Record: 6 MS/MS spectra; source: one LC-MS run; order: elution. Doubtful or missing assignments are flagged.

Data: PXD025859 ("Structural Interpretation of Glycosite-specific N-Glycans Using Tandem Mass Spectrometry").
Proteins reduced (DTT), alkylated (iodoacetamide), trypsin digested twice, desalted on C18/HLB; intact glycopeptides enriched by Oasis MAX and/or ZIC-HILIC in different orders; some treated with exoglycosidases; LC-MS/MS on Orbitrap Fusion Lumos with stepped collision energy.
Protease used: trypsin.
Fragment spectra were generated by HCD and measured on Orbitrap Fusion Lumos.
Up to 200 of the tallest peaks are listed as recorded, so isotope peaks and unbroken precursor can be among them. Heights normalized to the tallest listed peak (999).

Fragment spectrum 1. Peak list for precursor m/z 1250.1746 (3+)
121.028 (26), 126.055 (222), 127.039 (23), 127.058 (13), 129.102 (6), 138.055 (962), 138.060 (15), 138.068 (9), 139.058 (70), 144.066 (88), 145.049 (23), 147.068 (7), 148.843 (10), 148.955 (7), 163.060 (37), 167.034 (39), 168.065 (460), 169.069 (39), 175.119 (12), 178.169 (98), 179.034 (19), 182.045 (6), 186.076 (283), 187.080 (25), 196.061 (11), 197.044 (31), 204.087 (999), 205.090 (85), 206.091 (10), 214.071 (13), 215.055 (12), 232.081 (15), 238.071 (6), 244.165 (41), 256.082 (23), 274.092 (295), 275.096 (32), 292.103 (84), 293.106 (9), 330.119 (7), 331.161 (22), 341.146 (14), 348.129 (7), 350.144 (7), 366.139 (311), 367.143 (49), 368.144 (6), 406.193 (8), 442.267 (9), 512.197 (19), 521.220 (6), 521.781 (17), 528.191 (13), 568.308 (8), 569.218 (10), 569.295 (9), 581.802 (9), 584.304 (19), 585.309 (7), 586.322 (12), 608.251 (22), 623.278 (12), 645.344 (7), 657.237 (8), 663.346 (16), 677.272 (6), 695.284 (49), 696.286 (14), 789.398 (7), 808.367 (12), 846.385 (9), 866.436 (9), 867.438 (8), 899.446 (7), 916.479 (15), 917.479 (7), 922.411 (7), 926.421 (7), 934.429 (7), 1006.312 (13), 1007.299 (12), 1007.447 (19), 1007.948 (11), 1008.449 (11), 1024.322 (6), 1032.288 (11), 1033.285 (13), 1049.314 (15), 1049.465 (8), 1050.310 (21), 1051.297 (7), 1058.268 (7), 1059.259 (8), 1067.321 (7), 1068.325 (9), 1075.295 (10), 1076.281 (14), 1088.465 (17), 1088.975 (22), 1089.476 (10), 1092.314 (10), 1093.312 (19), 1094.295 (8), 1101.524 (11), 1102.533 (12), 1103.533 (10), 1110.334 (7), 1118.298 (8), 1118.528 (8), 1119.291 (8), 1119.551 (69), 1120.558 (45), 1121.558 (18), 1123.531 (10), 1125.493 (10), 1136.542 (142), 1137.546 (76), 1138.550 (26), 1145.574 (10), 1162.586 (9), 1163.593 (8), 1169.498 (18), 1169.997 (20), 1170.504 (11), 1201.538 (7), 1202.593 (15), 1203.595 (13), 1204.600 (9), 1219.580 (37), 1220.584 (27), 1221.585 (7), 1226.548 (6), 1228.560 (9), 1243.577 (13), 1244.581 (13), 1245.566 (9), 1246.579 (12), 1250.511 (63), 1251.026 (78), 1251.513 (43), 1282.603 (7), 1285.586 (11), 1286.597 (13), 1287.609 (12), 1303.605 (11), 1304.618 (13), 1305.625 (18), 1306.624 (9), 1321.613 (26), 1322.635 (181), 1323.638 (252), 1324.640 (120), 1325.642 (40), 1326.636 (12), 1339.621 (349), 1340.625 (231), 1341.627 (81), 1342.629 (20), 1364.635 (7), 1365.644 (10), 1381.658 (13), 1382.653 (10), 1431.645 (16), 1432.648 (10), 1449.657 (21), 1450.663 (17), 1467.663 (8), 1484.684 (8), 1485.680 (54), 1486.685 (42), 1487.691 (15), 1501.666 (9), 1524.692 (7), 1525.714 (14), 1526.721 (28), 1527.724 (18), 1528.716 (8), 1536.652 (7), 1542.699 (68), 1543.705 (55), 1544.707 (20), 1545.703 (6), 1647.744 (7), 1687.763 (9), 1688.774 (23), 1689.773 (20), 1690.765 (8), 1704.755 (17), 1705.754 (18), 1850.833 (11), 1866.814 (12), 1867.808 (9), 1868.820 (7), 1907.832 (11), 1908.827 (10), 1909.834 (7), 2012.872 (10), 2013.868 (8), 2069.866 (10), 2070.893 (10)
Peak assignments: 129.102 y1-H2O | 138.055 oxonium HexNAc fragment | 139.058 oxonium HexNAc fragment+i | 144.066 oxonium HexNAc fragment | 168.065 oxonium HexNAc-2H2O | 169.069 oxonium HexNAc-2H2O+i | 186.076 oxonium HexNAc-H2O | 187.080 oxonium HexNAc-H2O+i | 204.087 oxonium HexNAc | 205.090 oxonium HexNAc+i | 206.091 oxonium HexNAc+2i | 274.092 oxonium NeuAc-H2O | 275.096 oxonium NeuAc-H2O+i | 292.103 oxonium NeuAc | 293.106 oxonium NeuAc+i | 366.139 oxonium HexHexNAc | 367.143 oxonium HexHexNAc+i | 368.144 oxonium HexHexNAc+2i | 512.197 oxonium HexHexNAcFuc | 528.191 oxonium Hex2HexNAc | 608.251 y6 | 695.284 y7 | 696.286 y7+i | 808.367 y8 | 1136.542 Y0 | 1137.546 Y0+i | 1138.550 Y0+2i | 1339.621 Y1 | 1340.625 Y1+i | 1341.627 Y1+2i | 1342.629 Y1+3i | 1485.680 Y1+Fuc | 1486.685 Y1+Fuc+i | 1487.691 Y1+Fuc+2i | 1542.699 Y2 | 1543.705 Y2+i | 1544.707 Y2+2i | 1545.703 Y2+3i | 1688.774 Y2+Fuc | 1689.773 Y2+Fuc+i | 1690.765 Y2+Fuc+2i | 1704.755 Y3 | 1705.754 Y3+i | 1866.814 Y4 | 1867.808 Y4+i | 1868.820 Y4+2i
Interpretation: ITNISSDDSGK plus an N-glycan near 2612 Da; its composition is open - 0.90
Precursor neutral mass: 3747.502 Da

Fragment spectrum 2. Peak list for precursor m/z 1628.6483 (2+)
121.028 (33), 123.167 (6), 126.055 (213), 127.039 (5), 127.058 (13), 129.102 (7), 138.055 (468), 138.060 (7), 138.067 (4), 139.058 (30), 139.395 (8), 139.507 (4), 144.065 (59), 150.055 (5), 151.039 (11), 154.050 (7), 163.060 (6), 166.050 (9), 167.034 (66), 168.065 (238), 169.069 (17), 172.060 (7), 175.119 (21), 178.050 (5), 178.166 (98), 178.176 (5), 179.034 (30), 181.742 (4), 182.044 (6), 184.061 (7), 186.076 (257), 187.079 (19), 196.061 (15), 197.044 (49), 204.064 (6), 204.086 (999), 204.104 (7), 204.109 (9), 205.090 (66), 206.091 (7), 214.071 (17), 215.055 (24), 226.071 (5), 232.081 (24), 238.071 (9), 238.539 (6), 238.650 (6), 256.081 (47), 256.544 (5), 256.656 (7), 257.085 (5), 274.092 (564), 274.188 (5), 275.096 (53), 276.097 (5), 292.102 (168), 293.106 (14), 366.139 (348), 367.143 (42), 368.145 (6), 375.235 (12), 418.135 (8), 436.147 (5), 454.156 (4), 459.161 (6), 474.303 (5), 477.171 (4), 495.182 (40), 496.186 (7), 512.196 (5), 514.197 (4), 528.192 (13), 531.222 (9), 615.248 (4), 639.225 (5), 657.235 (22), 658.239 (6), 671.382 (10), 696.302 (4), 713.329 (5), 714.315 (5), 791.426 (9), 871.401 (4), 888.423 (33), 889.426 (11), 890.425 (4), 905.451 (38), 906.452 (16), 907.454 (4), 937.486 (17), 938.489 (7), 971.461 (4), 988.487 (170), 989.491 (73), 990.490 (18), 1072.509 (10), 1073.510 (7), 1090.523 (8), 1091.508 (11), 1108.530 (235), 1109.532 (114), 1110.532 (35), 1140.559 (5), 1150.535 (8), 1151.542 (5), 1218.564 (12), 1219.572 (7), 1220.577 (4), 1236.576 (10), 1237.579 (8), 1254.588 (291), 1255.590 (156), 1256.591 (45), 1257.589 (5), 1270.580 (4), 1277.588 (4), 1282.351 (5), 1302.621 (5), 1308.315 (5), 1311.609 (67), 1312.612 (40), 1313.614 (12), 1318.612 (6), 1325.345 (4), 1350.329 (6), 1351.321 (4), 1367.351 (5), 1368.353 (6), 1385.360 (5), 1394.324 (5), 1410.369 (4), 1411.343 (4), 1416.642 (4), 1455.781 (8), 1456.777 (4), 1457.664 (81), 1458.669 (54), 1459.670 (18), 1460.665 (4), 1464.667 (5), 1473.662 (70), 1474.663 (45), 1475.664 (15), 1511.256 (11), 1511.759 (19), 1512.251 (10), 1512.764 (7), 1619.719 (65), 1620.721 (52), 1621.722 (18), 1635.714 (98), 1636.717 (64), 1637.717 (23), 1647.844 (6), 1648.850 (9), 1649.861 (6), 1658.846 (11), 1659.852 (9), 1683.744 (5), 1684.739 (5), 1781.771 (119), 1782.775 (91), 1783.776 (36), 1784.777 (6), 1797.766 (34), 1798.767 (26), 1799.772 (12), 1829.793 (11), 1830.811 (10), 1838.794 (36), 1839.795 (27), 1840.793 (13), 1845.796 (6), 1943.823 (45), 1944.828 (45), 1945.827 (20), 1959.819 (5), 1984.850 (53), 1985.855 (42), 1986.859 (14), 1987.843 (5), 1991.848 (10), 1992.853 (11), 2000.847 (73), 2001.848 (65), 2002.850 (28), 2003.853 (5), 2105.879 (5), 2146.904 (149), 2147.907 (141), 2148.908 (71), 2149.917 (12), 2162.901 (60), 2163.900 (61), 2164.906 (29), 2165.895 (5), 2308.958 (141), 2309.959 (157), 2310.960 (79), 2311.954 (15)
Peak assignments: 138.055 oxonium HexNAc fragment | 139.058 oxonium HexNAc fragment+i | 144.065 oxonium HexNAc fragment | 168.065 oxonium HexNAc-2H2O | 169.069 oxonium HexNAc-2H2O+i | 175.119 y1 | 186.076 oxonium HexNAc-H2O | 187.079 oxonium HexNAc-H2O+i | 204.086 oxonium HexNAc | 205.090 oxonium HexNAc+i | 206.091 oxonium HexNAc+2i | 274.092 oxonium NeuAc-H2O | 275.096 oxonium NeuAc-H2O+i | 276.097 oxonium NeuAc-H2O+2i | 292.102 oxonium NeuAc | 293.106 oxonium NeuAc+i | 366.139 oxonium HexHexNAc | 367.143 oxonium HexHexNAc+i | 368.145 oxonium HexHexNAc+2i | 375.235 y3 | 528.192 oxonium Hex2HexNAc | 657.235 oxonium HexHexNAcNeuAc | 658.239 oxonium HexHexNAcNeuAc+i | 905.451 Y0 | 906.452 Y0+i | 907.454 Y0+2i | 1108.530 Y1 | 1109.532 Y1+i | 1110.532 Y1+2i | 1254.588 Y1+Fuc | 1255.590 Y1+Fuc+i | 1256.591 Y1+Fuc+2i | 1257.589 Y1+Fuc+3i | 1311.609 Y2 | 1312.612 Y2+i | 1313.614 Y2+2i | 1457.664 Y2+Fuc | 1458.669 Y2+Fuc+i | 1459.670 Y2+Fuc+2i | 1460.665 Y2+Fuc+3i | 1473.662 Y3 | 1474.663 Y3+i | 1475.664 Y3+2i | 1635.714 Y4 | 1636.717 Y4+i | 1637.717 Y4+2i | 1797.766 Y5 | 1798.767 Y5+i | 1799.772 Y5+2i
Interpretation: AMDN(HexNAc4Hex5Fuc1NeuAc2)VTVR - 0.90
Theoretical neutral mass: 3255.2740 Da
Explained intensity: 60%
Precursor neutral mass: 3255.282 Da

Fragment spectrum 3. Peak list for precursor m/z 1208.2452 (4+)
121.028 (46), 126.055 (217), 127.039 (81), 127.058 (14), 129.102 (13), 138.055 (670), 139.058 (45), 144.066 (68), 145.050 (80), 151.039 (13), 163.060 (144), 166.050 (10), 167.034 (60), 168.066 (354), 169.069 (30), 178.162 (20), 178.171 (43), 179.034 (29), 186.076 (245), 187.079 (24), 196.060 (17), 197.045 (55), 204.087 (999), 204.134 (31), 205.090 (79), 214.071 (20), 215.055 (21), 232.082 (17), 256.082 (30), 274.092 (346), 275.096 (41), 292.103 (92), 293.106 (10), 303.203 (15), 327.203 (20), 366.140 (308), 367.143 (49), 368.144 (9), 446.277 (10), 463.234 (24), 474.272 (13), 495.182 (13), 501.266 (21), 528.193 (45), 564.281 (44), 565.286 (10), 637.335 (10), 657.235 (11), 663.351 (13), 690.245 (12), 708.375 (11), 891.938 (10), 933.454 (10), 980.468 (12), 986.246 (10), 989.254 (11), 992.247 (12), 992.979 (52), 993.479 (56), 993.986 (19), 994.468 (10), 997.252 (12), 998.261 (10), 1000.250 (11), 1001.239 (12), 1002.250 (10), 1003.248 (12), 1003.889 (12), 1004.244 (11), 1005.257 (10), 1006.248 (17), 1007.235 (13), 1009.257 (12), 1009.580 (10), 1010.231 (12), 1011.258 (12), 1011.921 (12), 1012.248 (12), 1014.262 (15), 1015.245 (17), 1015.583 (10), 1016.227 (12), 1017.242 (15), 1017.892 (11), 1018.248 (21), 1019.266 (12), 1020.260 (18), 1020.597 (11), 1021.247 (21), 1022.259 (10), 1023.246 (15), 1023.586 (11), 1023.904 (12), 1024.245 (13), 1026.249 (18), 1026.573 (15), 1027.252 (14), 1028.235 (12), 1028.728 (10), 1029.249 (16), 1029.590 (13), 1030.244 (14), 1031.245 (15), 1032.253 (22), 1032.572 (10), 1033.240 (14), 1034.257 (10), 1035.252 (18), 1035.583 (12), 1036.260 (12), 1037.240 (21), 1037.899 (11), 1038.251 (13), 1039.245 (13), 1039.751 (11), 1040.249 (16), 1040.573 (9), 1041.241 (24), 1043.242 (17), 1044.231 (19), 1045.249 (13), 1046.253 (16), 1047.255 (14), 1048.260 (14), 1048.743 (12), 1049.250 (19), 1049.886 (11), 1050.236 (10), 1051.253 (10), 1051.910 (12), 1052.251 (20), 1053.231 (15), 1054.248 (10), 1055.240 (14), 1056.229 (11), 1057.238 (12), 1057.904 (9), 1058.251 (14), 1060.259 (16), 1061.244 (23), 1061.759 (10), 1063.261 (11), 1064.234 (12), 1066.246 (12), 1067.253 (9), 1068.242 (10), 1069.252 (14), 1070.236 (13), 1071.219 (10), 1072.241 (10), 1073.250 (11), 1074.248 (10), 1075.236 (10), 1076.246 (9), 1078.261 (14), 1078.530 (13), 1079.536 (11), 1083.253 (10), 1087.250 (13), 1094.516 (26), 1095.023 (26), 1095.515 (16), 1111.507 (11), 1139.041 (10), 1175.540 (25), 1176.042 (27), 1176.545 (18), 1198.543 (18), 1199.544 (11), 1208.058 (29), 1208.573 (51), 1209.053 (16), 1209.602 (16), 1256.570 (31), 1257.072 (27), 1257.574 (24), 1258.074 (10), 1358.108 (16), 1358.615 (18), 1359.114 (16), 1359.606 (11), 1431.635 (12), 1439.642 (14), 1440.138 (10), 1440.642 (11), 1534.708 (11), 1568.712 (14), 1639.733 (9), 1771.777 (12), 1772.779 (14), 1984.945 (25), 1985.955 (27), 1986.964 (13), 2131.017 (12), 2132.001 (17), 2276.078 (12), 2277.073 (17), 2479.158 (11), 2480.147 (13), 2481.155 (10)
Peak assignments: no assignments
Interpretation: no peptide assigned
Precursor neutral mass: 4828.952 Da

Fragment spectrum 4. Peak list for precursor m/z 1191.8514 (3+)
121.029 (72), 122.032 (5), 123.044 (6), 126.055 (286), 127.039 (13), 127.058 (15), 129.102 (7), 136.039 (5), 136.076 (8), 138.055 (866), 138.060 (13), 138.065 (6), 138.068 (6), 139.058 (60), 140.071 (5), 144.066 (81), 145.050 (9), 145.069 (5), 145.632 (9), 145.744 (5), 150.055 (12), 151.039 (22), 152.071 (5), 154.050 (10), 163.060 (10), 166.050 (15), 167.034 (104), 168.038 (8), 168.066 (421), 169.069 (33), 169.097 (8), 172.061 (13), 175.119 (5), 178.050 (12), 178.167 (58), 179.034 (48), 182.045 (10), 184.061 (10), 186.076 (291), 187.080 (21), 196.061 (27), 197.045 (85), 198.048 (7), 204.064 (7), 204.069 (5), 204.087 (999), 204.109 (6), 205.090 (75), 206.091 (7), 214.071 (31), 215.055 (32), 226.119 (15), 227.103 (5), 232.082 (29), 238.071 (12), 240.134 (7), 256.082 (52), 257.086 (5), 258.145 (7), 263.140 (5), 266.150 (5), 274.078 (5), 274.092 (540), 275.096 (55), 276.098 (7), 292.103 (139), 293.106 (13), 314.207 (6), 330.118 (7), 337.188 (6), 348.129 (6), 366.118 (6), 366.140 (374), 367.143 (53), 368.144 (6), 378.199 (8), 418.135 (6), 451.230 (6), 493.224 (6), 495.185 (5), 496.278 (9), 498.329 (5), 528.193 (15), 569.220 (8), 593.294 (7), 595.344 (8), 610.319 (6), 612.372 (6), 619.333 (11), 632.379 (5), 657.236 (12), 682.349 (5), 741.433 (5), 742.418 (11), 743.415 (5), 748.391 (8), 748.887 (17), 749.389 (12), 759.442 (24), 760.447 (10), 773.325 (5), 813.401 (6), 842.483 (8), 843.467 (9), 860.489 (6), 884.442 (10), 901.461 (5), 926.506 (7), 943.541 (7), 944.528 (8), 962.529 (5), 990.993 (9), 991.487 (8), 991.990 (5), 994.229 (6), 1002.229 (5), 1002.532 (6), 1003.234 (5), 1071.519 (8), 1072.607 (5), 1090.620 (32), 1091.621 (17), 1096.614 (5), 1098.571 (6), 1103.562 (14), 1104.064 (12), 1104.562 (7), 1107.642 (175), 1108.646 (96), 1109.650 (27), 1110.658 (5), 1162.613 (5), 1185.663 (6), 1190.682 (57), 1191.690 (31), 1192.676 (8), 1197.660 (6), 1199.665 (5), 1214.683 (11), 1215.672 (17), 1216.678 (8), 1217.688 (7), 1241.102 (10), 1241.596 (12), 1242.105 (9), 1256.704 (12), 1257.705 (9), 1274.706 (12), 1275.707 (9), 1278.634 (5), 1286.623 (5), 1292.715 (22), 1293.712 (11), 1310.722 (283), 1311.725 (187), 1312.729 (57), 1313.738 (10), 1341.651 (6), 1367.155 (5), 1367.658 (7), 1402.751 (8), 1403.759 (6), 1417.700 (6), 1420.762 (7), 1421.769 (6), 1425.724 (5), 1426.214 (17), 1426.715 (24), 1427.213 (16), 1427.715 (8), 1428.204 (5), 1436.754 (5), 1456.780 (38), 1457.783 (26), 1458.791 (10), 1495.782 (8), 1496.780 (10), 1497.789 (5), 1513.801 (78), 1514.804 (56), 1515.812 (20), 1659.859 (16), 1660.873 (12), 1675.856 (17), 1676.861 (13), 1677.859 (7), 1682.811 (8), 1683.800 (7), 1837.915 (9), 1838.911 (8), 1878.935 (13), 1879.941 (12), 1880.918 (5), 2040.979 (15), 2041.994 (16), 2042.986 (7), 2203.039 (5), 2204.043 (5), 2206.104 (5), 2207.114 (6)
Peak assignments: no assignments
Interpretation: no confident match
Precursor neutral mass: 3572.532 Da

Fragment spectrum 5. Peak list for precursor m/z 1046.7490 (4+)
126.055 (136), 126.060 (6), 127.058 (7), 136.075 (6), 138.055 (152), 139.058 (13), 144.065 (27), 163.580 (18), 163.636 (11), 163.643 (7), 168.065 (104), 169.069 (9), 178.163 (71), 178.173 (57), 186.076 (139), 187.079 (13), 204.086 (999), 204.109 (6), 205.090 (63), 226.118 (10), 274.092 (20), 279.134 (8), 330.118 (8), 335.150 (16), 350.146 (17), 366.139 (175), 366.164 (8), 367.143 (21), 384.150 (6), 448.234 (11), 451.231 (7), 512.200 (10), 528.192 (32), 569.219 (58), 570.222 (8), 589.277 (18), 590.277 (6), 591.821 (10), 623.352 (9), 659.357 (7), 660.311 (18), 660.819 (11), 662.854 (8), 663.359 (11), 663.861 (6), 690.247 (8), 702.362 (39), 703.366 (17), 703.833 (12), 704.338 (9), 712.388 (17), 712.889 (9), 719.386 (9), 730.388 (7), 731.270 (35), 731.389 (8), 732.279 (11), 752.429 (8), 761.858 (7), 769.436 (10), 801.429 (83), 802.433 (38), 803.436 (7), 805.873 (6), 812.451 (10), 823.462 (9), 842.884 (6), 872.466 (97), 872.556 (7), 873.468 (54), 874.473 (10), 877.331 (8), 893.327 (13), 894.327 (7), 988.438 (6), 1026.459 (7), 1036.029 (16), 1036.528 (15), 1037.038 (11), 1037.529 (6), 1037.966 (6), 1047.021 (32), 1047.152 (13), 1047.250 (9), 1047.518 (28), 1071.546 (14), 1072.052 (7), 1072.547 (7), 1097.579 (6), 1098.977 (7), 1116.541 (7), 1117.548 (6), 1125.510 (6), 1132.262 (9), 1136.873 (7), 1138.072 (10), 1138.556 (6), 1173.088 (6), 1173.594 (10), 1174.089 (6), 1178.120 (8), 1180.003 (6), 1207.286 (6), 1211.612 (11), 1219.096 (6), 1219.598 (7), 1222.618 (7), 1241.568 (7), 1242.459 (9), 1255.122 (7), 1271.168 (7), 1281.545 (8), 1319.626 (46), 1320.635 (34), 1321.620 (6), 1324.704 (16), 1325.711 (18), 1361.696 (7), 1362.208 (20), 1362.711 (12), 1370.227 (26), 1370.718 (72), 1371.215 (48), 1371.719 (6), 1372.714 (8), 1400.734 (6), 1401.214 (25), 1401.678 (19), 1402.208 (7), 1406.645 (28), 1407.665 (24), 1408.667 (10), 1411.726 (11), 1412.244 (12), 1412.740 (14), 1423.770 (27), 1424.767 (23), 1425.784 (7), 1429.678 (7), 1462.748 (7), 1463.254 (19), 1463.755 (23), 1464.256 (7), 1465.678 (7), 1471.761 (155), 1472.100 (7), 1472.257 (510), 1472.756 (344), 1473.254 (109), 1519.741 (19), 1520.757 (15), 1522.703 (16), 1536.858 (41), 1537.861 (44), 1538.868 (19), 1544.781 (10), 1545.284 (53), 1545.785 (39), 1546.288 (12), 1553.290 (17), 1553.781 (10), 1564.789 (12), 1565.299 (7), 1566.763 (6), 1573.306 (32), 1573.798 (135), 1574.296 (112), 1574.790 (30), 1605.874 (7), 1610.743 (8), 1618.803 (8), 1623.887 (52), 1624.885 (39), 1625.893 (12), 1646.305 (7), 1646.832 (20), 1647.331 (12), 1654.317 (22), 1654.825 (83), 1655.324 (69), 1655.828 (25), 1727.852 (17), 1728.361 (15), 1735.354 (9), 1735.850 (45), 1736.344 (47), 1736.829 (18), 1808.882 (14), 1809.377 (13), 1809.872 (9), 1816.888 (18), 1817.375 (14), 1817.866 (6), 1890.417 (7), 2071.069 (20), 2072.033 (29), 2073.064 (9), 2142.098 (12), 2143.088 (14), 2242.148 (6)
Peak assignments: 138.055 oxonium HexNAc fragment | 139.058 oxonium HexNAc fragment+i | 144.065 oxonium HexNAc fragment | 168.065 oxonium HexNAc-2H2O | 169.069 oxonium HexNAc-2H2O+i | 186.076 oxonium HexNAc-H2O | 187.079 oxonium HexNAc-H2O+i | 204.086 oxonium HexNAc | 205.090 oxonium HexNAc+i | 226.118 int(PQ) | 335.150 y2 | 366.139 oxonium HexHexNAc | 367.143 oxonium HexHexNAc+i | 448.234 y3 | 512.200 oxonium HexHexNAcFuc | 528.192 oxonium Hex2HexNAc | 589.277 b5 | 590.277 b5+i | 659.357 int(PYWIV) | 702.362 b6 | 703.366 b6+i | 730.388 int(PYWIVA) | 801.429 b7 | 802.433 b7+i | 803.436 b7+2i | 872.466 b8 | 873.468 b8+i | 874.473 b8+2i | 1211.612 b11 | 1324.704 b12 | 1325.711 b12+i | 1370.227 Y0²⁺ | 1370.718 Y0²⁺+i | 1371.215 Y0²⁺+2i | 1371.719 Y0²⁺+3i | 1423.770 b13 | 1424.767 b13+i | 1471.761 Y1²⁺ | 1472.257 Y1²⁺+i | 1472.756 Y1²⁺+2i | 1473.254 Y1²⁺+3i | 1536.858 b14 | 1537.861 b14+i | 1538.868 b14+2i | 1544.781 Y1+Fuc²⁺ | 1573.306 Y2²⁺ | 1623.887 b15 | 1624.885 b15+i | 1625.893 b15+2i | 1654.317 Y3²⁺ | 1654.825 Y3²⁺+i | 1655.324 Y3²⁺+2i | 1655.828 Y3²⁺+3i
Interpretation: AAPYWIVAPQNLVLSPGEN(HexNAc4Hex3Fuc1)GTLIC(cam)R - 0.90
Theoretical neutral mass: 4182.9553 Da
Explained intensity: 63%
Precursor neutral mass: 4182.967 Da

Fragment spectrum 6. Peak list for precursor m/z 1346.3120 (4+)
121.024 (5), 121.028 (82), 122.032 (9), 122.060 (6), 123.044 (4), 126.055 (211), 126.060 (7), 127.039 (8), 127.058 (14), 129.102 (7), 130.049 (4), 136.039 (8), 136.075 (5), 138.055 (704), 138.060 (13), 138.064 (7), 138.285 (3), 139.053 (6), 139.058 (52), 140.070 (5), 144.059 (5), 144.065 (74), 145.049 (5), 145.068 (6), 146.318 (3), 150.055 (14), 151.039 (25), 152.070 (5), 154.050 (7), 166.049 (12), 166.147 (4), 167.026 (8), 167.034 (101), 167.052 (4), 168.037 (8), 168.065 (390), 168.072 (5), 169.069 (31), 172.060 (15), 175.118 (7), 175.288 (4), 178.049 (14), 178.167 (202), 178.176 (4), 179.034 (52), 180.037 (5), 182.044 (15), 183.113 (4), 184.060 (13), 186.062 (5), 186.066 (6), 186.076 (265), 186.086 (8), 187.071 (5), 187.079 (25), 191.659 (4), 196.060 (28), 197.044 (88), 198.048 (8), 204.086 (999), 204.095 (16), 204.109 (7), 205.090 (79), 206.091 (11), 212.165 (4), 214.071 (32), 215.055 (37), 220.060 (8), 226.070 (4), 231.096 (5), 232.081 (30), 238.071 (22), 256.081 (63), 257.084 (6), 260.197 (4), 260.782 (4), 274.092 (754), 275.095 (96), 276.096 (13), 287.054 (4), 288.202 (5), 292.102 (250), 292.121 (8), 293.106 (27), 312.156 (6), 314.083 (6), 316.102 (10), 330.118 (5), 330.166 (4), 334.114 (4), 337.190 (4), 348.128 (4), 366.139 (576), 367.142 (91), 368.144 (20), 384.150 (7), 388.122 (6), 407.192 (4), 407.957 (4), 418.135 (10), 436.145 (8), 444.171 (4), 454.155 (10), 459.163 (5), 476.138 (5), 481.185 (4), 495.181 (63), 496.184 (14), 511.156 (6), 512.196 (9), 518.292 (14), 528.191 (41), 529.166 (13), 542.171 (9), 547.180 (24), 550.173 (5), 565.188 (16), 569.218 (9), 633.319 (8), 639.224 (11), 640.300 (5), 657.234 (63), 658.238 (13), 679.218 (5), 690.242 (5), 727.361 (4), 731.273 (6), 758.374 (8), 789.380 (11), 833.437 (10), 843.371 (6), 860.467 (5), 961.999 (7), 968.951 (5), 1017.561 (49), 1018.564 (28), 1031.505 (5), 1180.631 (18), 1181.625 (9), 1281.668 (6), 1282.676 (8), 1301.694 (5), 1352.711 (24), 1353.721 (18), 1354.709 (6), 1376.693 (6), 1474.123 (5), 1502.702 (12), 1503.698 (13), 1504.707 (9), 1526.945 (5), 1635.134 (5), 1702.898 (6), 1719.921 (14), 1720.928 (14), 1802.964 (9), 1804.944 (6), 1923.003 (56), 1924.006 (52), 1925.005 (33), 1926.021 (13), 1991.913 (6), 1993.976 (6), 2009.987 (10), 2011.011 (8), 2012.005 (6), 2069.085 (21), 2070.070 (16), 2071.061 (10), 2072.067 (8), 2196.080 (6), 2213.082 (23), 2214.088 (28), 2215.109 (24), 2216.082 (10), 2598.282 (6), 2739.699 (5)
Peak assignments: no assignments
Interpretation: no reliable match
Precursor neutral mass: 5381.219 Da